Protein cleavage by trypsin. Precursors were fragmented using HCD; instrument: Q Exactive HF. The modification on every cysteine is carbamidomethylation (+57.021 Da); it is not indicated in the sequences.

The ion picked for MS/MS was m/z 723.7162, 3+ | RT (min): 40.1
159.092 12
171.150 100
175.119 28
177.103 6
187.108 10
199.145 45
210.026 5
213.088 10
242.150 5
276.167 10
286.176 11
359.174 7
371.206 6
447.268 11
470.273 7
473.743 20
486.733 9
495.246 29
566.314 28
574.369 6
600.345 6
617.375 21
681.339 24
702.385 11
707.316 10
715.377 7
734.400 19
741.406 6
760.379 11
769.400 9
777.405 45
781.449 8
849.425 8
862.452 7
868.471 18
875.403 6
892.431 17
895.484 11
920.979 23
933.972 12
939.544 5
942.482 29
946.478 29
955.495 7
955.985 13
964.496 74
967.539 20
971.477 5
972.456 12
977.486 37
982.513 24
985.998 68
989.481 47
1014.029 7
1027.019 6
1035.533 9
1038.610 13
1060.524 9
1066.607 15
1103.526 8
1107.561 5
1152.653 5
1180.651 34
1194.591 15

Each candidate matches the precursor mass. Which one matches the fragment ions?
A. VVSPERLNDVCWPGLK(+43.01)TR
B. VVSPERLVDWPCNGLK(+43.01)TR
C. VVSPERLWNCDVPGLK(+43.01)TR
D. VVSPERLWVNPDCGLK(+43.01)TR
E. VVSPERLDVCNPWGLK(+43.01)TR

Answer: D
Matches (b and y ions) = 12 for A, 10 for B, 11 for C, 17 for D and 10 for E.

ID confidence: strong, 90%
Marked peaks:
159.092 immonium W
171.150 a2
175.119 y1
187.108 int(VS)
199.145 b2
213.088 int(PD)
276.167 y2
286.176 b3
447.268 y3
486.733 y8-NH3(2+)
495.246 y8(2+)
600.345 y5-NH3
617.375 y5
760.379 y6-NH3
777.405 y6
875.403 y7-NH3
892.431 y7
933.972 y15-NH3(2+)
939.544 a8
942.482 y15(2+)
967.539 b8
971.477 y8-H2O
972.456 y8-NH3
977.486 y16-NH3(2+)
985.998 y16(2+)
989.481 y8
1027.019 y17-NH3(2+)
1035.533 y17(2+)
1038.610 a9
1066.607 b9
1103.526 y9
1152.653 a10
1180.651 b10